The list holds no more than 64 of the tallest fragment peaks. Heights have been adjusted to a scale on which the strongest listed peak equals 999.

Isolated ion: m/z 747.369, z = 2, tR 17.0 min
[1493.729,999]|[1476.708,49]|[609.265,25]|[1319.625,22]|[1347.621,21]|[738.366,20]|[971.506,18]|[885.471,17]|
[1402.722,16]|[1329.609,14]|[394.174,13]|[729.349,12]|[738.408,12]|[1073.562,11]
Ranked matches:
  RPIFSHFSQSC[Carbamidomethyl]K [90%]
Molecular formula: C66H100N20O18S
Calculated mass: 1492.7245 Da
Matched intensity: 92%
Backbone bonds with an ion: 4 of 11
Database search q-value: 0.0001
Peak identities:
394.174,y3+
609.265,y5+
738.366,p-H2O++
738.408,b6+
885.471,b7+
1319.625,y11-H2O+
1329.609,b11-H2O+
1347.621,b11+
1493.729,p+

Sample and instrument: Peptides were produced with trypsin as the protease. Data were collected on timsTOF Pro.